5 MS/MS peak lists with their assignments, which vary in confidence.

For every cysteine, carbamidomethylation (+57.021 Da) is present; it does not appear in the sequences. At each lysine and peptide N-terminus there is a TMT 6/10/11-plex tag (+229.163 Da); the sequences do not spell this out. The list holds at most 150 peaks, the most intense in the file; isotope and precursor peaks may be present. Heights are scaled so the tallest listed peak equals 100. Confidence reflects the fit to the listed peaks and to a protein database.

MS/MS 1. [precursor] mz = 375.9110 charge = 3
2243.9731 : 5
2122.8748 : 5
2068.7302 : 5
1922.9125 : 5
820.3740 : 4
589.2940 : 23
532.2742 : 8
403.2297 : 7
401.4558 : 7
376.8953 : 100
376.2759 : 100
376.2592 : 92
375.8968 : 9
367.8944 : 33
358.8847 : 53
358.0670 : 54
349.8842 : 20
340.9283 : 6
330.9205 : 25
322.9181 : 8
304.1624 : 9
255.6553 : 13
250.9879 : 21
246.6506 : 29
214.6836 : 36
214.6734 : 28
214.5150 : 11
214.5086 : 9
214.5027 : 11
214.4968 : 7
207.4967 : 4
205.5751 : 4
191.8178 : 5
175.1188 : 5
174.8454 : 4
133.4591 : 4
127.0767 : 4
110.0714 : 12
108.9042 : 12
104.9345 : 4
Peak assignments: no ion series assigned
Best match: no reliable match

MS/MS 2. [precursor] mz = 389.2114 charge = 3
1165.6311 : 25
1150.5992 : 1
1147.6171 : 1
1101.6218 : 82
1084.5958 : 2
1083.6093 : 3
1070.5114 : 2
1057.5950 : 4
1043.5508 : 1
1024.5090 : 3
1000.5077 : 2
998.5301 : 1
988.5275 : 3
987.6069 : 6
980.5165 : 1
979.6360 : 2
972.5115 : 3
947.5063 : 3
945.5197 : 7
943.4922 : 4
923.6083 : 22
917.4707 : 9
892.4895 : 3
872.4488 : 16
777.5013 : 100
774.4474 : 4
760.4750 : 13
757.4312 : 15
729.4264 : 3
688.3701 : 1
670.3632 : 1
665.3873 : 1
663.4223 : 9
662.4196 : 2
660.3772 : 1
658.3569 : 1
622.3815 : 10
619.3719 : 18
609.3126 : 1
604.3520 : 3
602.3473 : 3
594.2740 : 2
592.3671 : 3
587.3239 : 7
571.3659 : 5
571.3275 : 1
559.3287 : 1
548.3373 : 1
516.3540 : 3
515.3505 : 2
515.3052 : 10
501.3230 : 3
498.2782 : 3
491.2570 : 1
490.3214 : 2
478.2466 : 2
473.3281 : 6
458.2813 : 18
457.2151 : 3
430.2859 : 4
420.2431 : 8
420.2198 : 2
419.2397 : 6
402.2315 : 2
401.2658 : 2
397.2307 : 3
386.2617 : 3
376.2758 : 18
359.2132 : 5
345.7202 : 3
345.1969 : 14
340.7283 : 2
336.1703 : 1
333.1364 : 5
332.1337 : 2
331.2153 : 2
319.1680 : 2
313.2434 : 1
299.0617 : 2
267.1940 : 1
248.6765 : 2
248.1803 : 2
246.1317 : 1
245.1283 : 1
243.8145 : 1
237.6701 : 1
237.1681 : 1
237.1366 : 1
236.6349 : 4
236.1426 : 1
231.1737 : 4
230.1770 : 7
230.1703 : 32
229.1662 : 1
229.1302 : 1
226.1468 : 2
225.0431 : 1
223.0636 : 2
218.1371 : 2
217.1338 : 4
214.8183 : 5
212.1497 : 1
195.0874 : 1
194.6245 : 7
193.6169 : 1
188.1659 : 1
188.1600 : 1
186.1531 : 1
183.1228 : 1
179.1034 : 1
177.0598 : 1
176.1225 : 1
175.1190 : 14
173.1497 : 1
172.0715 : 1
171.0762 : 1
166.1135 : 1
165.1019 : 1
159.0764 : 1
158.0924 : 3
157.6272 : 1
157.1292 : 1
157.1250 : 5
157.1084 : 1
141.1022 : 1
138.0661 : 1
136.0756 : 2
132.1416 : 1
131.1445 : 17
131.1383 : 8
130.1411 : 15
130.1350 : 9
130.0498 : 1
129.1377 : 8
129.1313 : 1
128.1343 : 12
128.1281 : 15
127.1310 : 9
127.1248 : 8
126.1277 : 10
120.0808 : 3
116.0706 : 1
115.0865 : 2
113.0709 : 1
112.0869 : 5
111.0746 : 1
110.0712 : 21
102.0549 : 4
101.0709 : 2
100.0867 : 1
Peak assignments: [(175.1190, "y1"), (166.1135, "y2^2+"), (345.1969, "b1"), (458.2813, "b2"), (587.3239, "b3"), (688.3701, "b4"), (157.1084, "y1-H2O"), (158.0924, "y1-NH3"), (515.3052, "y4-CH4SO"), (757.4312, "y6-CH4SO"), (670.3632, "b4-H2O"), (430.2859, "a2"), (559.3287, "a3"), (660.3772, "a4"), (102.0549, "E immonium"), (112.0869, "R-NH3 immonium"), (230.1703, "tag ion"), (126.1277, "tag reporter"), (127.1248, "tag reporter"), (127.1310, "tag reporter"), (128.1281, "tag reporter"), (128.1343, "tag reporter"), (129.1313, "tag reporter"), (129.1377, "tag reporter"), (130.1350, "tag reporter"), (130.1411, "tag reporter"), (131.1383, "tag reporter"), (131.1445, "tag reporter"), (132.1416, "tag reporter iso1"), (176.1225, "y1 iso1"), (231.1737, "tag ion iso1")]
Best match: DLETM[Oxidation]RR
Probability correct: 80%
Other candidates: none in contention

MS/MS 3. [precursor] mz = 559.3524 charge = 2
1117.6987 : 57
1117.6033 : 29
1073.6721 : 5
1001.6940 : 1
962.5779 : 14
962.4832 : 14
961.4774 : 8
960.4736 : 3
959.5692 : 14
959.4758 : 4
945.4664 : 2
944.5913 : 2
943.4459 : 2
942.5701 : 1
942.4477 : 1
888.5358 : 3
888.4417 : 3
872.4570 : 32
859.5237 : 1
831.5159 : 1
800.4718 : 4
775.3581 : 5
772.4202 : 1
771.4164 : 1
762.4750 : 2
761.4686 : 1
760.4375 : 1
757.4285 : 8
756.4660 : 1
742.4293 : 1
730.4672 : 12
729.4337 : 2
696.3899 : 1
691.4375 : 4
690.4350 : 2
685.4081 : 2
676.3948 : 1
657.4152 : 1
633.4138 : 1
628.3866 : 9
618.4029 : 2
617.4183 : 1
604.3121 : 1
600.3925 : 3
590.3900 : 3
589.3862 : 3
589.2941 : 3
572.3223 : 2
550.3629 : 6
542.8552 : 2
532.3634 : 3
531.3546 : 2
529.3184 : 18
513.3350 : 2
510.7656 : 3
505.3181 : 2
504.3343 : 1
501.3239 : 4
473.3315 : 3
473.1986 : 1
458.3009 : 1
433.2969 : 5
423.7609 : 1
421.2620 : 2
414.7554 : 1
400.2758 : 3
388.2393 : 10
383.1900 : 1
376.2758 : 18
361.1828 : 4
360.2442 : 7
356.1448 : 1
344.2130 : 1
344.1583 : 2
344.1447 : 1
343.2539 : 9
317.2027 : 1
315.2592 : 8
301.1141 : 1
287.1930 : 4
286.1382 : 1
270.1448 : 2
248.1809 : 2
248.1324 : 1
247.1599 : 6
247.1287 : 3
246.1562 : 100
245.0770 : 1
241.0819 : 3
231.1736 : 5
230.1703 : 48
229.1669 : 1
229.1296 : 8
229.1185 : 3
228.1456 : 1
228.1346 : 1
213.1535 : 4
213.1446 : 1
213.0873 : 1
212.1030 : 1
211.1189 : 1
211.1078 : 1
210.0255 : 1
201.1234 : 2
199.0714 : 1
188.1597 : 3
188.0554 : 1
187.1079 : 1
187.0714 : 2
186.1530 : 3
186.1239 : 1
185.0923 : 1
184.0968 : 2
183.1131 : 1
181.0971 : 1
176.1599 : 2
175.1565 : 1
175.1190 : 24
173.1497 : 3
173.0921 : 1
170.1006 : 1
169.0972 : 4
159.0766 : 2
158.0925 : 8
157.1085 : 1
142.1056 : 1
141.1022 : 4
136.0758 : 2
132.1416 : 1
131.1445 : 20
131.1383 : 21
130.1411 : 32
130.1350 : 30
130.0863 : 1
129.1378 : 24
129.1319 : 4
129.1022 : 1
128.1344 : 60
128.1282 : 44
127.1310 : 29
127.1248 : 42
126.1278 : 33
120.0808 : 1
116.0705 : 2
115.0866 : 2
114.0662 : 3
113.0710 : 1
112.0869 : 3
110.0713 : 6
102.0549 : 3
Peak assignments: [(376.2758, "y1"), (433.2969, "y2"), (633.4138, "y4"), (730.4672, "y5"), (831.5159, "y6"), (287.1930, "b1"), (388.2393, "b2"), (572.3223, "b4"), (685.4081, "b5"), (742.4293, "b6"), (360.2442, "a2"), (657.4152, "a5"), (1117.6987, "parent"), (230.1703, "tag ion"), (126.1278, "tag reporter"), (127.1248, "tag reporter"), (127.1310, "tag reporter"), (128.1282, "tag reporter"), (128.1344, "tag reporter"), (129.1319, "tag reporter"), (129.1378, "tag reporter"), (130.1350, "tag reporter"), (130.1411, "tag reporter"), (131.1383, "tag reporter"), (131.1445, "tag reporter"), (132.1416, "tag reporter iso1"), (231.1736, "tag ion iso1")]
Best match: GTPSLGK
Probability correct: 75%
Other candidates: none in contention

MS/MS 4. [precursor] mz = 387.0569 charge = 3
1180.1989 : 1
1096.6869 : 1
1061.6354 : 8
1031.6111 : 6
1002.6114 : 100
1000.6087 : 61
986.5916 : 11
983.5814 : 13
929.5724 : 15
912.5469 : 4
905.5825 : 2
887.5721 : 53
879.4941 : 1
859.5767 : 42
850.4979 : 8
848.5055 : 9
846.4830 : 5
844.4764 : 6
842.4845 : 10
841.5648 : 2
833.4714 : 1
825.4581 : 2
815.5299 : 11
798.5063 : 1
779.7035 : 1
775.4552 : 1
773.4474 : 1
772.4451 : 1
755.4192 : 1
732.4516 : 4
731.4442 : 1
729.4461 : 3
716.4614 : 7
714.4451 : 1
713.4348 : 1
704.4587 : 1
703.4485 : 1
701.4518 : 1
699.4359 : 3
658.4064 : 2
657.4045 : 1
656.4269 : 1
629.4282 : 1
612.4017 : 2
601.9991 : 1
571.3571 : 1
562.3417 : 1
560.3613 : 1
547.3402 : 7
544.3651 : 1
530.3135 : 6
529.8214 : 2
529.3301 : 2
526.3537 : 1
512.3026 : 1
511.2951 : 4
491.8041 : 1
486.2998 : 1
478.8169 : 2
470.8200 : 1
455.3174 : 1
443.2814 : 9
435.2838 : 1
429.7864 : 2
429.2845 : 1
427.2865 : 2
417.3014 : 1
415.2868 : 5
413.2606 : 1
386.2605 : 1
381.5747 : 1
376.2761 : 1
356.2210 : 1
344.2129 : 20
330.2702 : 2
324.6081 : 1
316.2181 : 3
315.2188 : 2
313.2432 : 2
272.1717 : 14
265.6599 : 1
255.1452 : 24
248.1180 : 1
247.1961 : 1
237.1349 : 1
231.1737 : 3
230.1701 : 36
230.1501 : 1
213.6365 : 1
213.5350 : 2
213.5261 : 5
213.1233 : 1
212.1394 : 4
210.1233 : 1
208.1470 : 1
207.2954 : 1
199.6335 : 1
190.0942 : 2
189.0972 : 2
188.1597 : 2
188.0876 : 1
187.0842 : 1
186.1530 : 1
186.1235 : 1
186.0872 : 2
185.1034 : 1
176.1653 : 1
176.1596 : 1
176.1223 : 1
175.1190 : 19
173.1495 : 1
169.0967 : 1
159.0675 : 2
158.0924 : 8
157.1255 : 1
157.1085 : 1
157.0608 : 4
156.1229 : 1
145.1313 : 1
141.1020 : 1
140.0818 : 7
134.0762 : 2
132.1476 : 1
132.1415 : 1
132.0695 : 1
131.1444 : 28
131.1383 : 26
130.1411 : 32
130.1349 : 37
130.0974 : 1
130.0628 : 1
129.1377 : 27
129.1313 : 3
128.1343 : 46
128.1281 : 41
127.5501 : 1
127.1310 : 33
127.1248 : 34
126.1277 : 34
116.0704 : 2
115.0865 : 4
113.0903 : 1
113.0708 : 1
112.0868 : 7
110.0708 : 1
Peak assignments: no ion series assigned
Best match: not identified

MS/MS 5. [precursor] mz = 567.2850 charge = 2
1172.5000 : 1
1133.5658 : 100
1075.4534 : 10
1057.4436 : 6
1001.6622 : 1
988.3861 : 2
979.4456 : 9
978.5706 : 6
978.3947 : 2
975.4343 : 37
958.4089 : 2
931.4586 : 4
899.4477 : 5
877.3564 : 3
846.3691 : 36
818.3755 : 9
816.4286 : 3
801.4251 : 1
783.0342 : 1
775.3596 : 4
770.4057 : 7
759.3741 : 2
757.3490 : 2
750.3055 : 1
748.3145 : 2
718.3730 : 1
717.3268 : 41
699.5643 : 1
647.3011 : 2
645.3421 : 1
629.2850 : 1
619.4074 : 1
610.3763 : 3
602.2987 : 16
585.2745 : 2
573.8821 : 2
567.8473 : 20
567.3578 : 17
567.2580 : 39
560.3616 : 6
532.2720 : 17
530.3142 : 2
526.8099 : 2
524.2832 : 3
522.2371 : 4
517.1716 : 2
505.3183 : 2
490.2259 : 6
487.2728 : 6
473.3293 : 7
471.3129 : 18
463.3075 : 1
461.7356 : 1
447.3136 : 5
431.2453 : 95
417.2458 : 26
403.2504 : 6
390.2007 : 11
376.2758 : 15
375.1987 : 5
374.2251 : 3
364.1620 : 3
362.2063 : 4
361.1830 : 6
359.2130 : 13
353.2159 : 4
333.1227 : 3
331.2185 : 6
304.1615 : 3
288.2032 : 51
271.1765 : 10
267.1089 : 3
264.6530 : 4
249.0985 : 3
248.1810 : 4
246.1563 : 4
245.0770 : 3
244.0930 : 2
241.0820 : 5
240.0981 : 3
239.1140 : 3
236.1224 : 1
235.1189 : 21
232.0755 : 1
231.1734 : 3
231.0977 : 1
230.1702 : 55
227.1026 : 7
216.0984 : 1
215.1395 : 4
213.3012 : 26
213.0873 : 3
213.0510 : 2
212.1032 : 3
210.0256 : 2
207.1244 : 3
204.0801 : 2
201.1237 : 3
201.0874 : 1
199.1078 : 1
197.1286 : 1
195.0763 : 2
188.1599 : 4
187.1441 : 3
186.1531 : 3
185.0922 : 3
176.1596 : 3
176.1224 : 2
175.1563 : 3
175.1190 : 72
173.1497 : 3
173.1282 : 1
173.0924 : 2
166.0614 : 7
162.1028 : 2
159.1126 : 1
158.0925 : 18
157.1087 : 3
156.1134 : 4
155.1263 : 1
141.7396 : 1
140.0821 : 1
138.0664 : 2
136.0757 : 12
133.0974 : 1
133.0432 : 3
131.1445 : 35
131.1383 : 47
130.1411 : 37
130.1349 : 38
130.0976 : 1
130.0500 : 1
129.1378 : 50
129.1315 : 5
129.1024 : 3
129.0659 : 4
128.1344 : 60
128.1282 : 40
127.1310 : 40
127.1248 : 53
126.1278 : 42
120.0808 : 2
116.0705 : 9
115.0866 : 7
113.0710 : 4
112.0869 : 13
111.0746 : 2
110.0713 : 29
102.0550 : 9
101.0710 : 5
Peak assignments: [(175.1190, "y1"), (288.2032, "y2"), (417.2458, "y3"), (532.2720, "y4"), (647.3011, "y5"), (775.3596, "y6"), (359.2130, "b1"), (487.2728, "b2"), (602.2987, "b3"), (717.3268, "b4"), (846.3691, "b5"), (157.1087, "y1-H2O"), (158.0925, "y1-NH3"), (271.1765, "y2-NH3"), (629.2850, "y5-H2O"), (757.3490, "y6-H2O"), (585.2745, "b3-NH3"), (331.2185, "a1"), (818.3755, "a5"), (1133.5658, "parent"), (101.0710, "Q immonium"), (102.0550, "E immonium"), (112.0869, "R-NH3 immonium"), (230.1702, "tag ion"), (126.1278, "tag reporter"), (127.1248, "tag reporter"), (127.1310, "tag reporter"), (128.1282, "tag reporter"), (128.1344, "tag reporter"), (129.1315, "tag reporter"), (129.1378, "tag reporter"), (130.1349, "tag reporter"), (130.1411, "tag reporter"), (131.1383, "tag reporter"), (131.1445, "tag reporter"), (176.1224, "y1 iso1"), (231.1734, "tag ion iso1")]
Best match: EQDDELR
Probability correct: 90%
Other candidates: none in contention

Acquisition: The specimen is from Homo sapiens. Proteins were cut into peptides with trypsin. Source instrument: Q Exactive HF-X. Fragment m/z values are singly charged equivalents where a charge could be assigned, and as recorded otherwise.